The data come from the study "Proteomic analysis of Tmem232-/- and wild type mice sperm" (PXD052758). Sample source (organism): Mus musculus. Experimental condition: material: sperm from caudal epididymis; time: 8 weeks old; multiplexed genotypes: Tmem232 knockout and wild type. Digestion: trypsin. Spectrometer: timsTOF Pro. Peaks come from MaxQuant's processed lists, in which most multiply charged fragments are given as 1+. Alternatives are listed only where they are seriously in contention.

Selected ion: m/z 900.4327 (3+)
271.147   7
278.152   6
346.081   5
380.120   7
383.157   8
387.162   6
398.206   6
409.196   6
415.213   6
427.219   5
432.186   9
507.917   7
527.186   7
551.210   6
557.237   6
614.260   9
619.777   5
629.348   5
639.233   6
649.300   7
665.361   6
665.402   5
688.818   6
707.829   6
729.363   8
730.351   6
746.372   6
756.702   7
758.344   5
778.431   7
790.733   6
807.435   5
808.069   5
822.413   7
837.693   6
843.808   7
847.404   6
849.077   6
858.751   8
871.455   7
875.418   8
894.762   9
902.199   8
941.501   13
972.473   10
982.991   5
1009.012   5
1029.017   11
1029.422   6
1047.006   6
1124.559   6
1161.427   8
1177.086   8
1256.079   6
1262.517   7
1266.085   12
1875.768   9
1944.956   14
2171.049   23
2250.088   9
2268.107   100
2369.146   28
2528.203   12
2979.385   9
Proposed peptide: AVC[Carbamidomethyl]TPDIGGQGNTASTVEYILHHMK (prob. 90%)
Chemical formula: C115H183N33O38S2
Calculated monoisotopic mass: 2698.2843 Da
Precursor error: -3.0 ppm
Bonds covered: 9 of 24
Protein: Probable isocitrate dehydrogenase [NAD] gamma 2, mitochondrial (Q8BPC6)
Protein's organism: Mus musculus
Precursor neutral mass: 2698.276 Da
Residues the ladder does not order: A1-C3, D6-G11, N12-E18, L21-H22, M24-K25
Identified fragments: 278.152 (y2) | 415.213 (y3) | 427.219 (TPDI internal) | 432.186 (b4) | 665.361 (y5) | 778.431 (y6) | 822.413 (y14(2+)) | 894.762 (p-NH3(3+)) | 941.501 (y7) | 1256.079 (y23-H2O(2+)) | 2171.049 (y20) | 2250.088 (y21-H2O) | 2268.107 (y21) | 2369.146 (y22)